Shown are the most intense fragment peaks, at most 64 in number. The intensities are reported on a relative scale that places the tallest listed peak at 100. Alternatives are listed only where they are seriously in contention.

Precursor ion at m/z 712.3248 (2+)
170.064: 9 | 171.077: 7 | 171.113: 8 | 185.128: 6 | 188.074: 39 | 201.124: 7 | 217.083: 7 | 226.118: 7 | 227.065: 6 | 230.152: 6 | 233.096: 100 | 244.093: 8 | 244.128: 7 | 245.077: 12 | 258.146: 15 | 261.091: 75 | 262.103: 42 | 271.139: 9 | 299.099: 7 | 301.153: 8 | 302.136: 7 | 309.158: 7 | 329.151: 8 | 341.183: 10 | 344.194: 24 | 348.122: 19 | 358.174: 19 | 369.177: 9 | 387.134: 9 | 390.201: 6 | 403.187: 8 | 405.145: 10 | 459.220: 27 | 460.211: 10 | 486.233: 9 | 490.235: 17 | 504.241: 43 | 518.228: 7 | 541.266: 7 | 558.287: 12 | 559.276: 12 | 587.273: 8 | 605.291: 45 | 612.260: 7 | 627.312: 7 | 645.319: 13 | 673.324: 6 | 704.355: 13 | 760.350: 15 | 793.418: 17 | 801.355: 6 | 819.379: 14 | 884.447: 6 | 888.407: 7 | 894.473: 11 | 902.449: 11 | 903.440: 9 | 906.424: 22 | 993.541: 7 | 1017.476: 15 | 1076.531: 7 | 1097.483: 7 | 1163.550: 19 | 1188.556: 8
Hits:
  MESGLSDVTK(+114.04)DQ: 99%
PTMs: a diglycine remnant of ubiquitin on K10; Chemical formula: C56H94N16O25S; Precursor error: +3.8 ppm; Bond coverage: 9 of 11; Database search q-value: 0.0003; Organism: Homo sapiens; Neutral mass: 1422.635 Da
Peak assignments: int GL at 171.113, int LS at 201.124, int ES at 217.083, a(2) at 233.096, y(2)-H2O at 244.093, y(2)-NH3 at 245.077, int SGL at 258.146, b(2) at 261.091, y(2) at 262.103, int SDV at 302.136, int TK(+114.04) at 344.194, b(3) at 348.122, int K(+114.04)D at 358.174, b(4)-H2O at 387.134, b(4) at 405.145, int TK(+114.04)D at 459.220, y(3)-H2O at 486.233, a(5) at 490.235, y(3) at 504.241, b(5) at 518.228, int DVTK(+114.04) at 558.287, y(4)-H2O at 587.273, y(4) at 605.291, y(5) at 704.355, b(8)-H2O at 801.355, y(6) at 819.379, y(7)-H2O at 888.407, y(7) at 906.424, y(9) at 1076.531, y(10) at 1163.550

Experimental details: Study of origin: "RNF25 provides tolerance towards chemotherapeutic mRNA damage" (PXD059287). Taxonomy: Homo sapiens. The digest was prepared with trypsin. Mass spectrometer Q Exactive Plus, fragmentation HCD.